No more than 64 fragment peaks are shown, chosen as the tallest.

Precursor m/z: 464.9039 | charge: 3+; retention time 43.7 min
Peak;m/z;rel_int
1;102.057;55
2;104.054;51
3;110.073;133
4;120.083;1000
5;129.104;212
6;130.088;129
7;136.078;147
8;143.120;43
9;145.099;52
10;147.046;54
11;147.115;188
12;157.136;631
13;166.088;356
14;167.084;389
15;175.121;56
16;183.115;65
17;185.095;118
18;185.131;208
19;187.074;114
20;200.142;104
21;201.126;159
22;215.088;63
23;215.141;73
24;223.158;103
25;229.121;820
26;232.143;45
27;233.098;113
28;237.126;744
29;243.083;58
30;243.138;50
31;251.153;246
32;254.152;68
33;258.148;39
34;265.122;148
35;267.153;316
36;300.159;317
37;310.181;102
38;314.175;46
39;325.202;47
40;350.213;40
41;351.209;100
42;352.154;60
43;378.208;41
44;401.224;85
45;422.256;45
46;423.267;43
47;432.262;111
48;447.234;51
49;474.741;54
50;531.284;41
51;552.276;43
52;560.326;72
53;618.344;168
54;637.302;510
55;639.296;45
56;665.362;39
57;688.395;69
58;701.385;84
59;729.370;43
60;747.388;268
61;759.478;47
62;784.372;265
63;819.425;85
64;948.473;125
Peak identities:
147.115 y1
310.181 y2
423.267 y3
560.326 y4
819.425 y6
948.473 y7
474.741 y7++
531.284 y8++
129.104 y1-H2O
130.088 y1-NH3
243.083 b2-H2O
102.057 a1
233.098 a2
104.054 immonium M
110.073 immonium H
136.078 immonium Y
Leading candidate: EMAIEMQHLYK (0.90)
Calculated monoisotopic mass: 1391.6577 Da | Precursor error: +23.0 ppm | Cleavages seen: 7 of 10 | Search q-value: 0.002 | Protein: PTS cellobiose transporter subunit IIA (C122C_0501, A0A9Q3SZQ0) | Residues: 91-101 | Taxon: Leuconostoc gasicomitatum | Precursor neutral mass: 1391.690 Da | Stretches of unproven order: E1-A3, M6-Q7

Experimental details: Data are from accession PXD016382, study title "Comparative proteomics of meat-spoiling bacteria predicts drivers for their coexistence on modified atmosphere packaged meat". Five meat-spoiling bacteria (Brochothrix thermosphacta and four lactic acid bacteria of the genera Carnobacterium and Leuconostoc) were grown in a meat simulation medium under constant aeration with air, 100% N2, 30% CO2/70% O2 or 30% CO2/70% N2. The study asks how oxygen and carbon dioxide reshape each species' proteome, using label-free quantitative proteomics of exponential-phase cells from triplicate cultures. Sample details: material: bacterial cells; medium: meat simulation medium; time: exponential growth phase. The sample was digested using trypsin. The instrument was Q Exactive HF-X, and the fragmentation method was HCD.